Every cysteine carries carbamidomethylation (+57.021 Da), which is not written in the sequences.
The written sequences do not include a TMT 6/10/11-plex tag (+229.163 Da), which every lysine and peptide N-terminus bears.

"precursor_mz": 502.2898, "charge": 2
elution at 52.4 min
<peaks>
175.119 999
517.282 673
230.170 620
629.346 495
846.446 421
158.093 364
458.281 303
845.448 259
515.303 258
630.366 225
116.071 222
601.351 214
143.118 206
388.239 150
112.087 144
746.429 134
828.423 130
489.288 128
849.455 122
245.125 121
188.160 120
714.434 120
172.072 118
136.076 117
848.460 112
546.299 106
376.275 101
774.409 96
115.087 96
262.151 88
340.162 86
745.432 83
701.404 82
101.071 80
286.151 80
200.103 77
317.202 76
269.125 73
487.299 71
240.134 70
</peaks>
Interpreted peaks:
y1	175.119
y4	487.299
b1	317.202
b2	388.239
b3	517.282
b4	630.366
b5	701.404
y1-NH3	158.093
y2-NH3	286.151
a3	489.288
imm(Q)	101.071
imm(R-NH3)	112.087
cleaved tag	230.170
Rank 1: SAELAQR (confidence 95%)
Modifications: only the fixed ones
Calculated mass: 1002.5661 Da
Intensity explained: 46%
Bonds covered: 6 of 6
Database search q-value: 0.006
Observed mass: 1002.565 Da
Order not fixed by the main ion series: none

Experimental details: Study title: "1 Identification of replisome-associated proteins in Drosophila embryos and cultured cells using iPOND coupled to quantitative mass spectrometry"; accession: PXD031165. In terms of species, the sample is from Drosophila melanogaster. The sample: material: whole embryos; time: 3-5 h after egg laying (post-MZT); extract: iPOND streptavidin pull-down of EdU-labelled nascent chromatin; multiplexed conditions: EdU pulse and thymidine chase replicates. For digestion, trypsin was used. The data were collected using HCD fragmentation.